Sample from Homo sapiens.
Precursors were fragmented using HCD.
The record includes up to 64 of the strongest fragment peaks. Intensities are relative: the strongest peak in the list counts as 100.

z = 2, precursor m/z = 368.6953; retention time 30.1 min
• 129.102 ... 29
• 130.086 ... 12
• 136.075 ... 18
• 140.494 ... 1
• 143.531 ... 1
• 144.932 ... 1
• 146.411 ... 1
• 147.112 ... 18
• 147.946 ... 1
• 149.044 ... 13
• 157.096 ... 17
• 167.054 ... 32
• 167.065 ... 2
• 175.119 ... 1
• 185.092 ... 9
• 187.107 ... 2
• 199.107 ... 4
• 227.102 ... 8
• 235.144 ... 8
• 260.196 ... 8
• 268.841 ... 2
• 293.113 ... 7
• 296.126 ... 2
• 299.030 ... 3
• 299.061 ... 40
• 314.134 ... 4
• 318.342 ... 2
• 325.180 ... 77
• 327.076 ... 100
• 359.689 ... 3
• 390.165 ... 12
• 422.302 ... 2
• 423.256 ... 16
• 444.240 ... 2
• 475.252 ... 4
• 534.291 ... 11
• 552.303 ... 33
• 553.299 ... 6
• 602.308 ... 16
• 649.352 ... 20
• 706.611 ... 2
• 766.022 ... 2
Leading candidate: SPEYLK
Chance of being right: 80%
Next best: SPEYIK (confidence 15%)
Leucine and isoleucine cannot be told apart here.
Neutral mass: 735.376 Da
Explained peaks for the leading candidate:
129.102	y1-H2O
130.086	y1-NH3
136.075	Imm-Y
147.112	y1
157.096	a2
185.092	b2
199.107	internal-PE-CO
227.102	internal-PE
260.196	y2
293.113	internal-EY
296.126	b3-H2O
314.134	b3
325.180	y5 2+
359.689	prec-H2O 2+
390.165	internal-PEY
423.256	y3
534.291	y4-H2O
552.303	y4
649.352	y5